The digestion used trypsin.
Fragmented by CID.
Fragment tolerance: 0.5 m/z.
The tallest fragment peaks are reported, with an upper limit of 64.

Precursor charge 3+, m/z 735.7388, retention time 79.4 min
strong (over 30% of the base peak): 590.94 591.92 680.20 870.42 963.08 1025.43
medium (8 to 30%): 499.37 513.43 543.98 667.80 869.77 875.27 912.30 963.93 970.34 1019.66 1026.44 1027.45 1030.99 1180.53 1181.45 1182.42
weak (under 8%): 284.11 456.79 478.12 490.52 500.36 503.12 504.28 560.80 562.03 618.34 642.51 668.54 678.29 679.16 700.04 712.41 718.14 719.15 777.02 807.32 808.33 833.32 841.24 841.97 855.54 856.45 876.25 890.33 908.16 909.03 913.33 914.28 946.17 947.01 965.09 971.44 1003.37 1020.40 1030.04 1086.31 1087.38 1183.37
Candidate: NSLLLYHAIPIYESISMLK
Reliability: 99%
Next best: -
Modifications: none
Theoretical neutral mass: 2204.1915 Da
Bonds covered: 8 of 18
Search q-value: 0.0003
Order taken from the database: N1-H7, P10-I11, S14-I15, S16-L18
Fragment annotation: 478.12 (y4) | 678.29 (y6) | 807.32 (y7) | 970.34 (y8) | 1180.53 (y10) | 590.94 (y10^2) | 841.24 (b7) | 912.30 (b8) | 1025.43 (b9) | 513.43 (b9^2) | 618.34 (b11^2) | 1030.04 (b18^2) | 913.33 (b8+i) | 971.44 (y8+i) | 1026.44 (b9+i) | 1181.45 (y10+i)